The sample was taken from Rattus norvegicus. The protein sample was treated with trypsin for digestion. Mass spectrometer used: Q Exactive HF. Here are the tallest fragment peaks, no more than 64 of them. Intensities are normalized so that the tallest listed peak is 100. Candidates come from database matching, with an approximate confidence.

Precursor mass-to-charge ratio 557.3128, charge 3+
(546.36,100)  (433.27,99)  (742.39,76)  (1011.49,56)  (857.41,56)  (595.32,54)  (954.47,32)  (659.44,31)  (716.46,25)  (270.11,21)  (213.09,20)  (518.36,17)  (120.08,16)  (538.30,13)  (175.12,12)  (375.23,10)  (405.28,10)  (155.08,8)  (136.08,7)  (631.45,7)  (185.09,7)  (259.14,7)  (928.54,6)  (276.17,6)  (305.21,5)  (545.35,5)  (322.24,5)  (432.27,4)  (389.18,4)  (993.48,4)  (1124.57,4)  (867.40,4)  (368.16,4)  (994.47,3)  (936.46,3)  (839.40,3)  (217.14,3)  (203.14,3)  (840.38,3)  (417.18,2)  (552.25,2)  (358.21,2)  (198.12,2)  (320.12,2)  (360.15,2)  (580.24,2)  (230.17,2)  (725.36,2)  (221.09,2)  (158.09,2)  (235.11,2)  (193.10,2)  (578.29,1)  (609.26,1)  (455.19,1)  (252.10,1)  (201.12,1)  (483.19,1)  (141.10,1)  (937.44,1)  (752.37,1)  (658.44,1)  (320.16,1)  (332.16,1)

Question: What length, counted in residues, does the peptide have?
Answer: It contains 12 residues.

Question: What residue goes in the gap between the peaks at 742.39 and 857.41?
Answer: The distance between the peaks is 115.02, which fits the residue mass of aspartate (D), 115.03.

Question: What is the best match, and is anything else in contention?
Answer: [TMTpro]-QLLGPDFGYVTR (prob. 0.99)

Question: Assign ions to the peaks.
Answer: 120.08 imm F | 136.08 imm Y | 155.08 internal GP | 158.09 y1-NH3 | 175.12 y1 | 185.09 internal PD-CO | 193.10 internal GY-CO | 201.12 internal VT | 213.09 internal PD | 221.09 internal GY | 259.14 y2-NH3 | 270.11 internal GPD | 276.17 y2 | 305.21 cleaved tag | 320.12 internal DFG | 320.16 internal GYV | 358.21 y3-NH3 | 360.15 internal PDF | 368.16 internal FGY | 375.23 y3 | 405.28 a1 | 417.18 internal GPDF | 433.27 b1 | 483.19 internal DFGY | 518.36 a2 | 538.30 y4 | 546.36 b2 | 578.29 y5-NH3 | 580.24 internal PDFGY | 595.32 y5 | 631.45 a3 | 659.44 b3 | 716.46 b4 | 725.36 y6-NH3 | 742.39 y6 | 839.40 y7-H2O | 840.38 y7-NH3 | 857.41 y7 | 928.54 b6 | 936.46 y8-H2O | 937.44 y8-NH3 | 954.47 y8 | 993.48 y9-H2O | 994.47 y9-NH3 | 1011.49 y9 | 1124.57 y10

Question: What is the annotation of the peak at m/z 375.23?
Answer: It is y3 at m/z 375.23: the last 3 residues (VTR), charge 1+.

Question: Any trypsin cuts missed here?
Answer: None were missed.

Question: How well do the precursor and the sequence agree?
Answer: From the calculated m/z, 557.3126, an error of +0.3 ppm follows.